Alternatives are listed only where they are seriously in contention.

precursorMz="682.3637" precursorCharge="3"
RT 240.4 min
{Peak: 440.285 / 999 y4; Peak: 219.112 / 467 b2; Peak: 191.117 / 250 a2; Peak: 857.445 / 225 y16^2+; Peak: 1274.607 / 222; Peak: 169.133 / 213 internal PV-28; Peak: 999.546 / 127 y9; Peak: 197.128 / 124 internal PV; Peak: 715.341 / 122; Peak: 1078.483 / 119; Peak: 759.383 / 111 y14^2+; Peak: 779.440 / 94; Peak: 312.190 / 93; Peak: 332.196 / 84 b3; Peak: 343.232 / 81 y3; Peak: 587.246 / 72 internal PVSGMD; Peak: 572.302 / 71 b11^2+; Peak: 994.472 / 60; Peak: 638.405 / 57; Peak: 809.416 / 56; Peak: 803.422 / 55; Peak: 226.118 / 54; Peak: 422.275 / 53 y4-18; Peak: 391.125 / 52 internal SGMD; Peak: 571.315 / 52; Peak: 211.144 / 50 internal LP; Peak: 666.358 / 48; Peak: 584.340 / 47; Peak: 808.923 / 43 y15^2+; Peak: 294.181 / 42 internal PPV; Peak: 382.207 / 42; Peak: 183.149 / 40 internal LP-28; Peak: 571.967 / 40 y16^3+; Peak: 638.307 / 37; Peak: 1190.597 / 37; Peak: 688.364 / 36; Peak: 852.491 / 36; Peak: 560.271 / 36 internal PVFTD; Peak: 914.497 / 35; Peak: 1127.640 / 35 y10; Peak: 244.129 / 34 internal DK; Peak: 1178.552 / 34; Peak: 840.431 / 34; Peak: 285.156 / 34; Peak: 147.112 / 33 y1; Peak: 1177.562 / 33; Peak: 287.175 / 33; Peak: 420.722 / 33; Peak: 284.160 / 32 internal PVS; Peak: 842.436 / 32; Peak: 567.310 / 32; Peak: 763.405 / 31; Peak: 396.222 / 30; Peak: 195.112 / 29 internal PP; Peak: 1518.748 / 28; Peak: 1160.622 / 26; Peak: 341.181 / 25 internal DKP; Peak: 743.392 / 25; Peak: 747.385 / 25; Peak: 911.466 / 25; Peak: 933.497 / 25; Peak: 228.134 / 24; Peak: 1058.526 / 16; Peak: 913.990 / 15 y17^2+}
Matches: {"FALPVSGMDKPVFTDPPVK": "99%"}
Mods: none; Elemental formula: C96H149N21O26S; Mass error: -0.5 ppm; Share of listed intensity explained: 65%; Bond coverage: 10 of 18; Protein: Peptidyl-prolyl cis-trans isomerase NIMA-interacting 4 (PIN4, Q9Y237); Order not fixed by the main ion series: F1-A2, S6-D9, V12-D15, P17-V18

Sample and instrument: Organism(s): Homo sapiens. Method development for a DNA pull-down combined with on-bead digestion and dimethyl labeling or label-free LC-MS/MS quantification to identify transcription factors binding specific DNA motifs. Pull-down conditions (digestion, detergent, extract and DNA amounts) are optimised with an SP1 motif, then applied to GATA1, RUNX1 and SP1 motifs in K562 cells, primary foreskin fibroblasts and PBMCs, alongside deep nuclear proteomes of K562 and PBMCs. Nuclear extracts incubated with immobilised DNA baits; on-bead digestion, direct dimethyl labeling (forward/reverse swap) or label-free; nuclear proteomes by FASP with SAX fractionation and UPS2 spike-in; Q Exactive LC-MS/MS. The sample: strain: K562; treatment: none (nuclear proteome); extract: nuclear extract, FASP digest; method: label-free, SAX fractionation; fraction: SAX pH 11. Fragmentation was done with HCD.